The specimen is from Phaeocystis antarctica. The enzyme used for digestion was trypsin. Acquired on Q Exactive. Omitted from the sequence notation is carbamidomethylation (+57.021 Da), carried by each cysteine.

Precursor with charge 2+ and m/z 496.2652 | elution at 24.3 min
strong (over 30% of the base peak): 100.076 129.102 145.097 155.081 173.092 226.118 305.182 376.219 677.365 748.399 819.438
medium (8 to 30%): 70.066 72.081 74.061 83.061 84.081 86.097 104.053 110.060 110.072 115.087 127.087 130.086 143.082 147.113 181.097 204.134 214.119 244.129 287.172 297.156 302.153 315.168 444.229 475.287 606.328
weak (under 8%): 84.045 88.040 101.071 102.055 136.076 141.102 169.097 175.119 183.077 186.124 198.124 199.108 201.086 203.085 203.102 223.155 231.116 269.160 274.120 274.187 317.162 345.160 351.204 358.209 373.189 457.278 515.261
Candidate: ATAAAMVATGK 99%
Mods: none; Formula: C41H74N12O14S; Error: -1.0 ppm; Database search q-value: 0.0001; Protein match: Fructose-bisphosphate aldolase (PANT1444_LOCUS15377, A0A7S0EZV7); Protein positions: 20-30; Measured neutral mass: 990.516 Da
Assignments:
immonium V: 72.081
immonium T: 74.061
immonium K-NH3: 84.081
immonium M: 104.053
int(AA-CO): 115.087
y1-H2O+: 129.102
y1-NH3+: 130.086
int(AA): 143.082
a2+: 145.097
y1+: 147.113
b2-H2O+: 155.081
b2+: 173.092
y2-H2O+: 186.124
int(AM): 203.085
y2+: 204.134
int(AAA): 214.119
b3-H2O+: 226.118
int(MV): 231.116
b3+: 244.129
int(AAM): 274.120
y3-H2O+: 287.172
b4-H2O+: 297.156
int(AMV): 302.153
y3+: 305.182
b4+: 315.168
int(AAAM): 345.160
y4-H2O+: 358.209
int(AAMV): 373.189
y4+: 376.219
y5-H2O+: 457.278
y5+: 475.287
y6+: 606.328
y7+: 677.365
y8+: 748.399
y9+: 819.438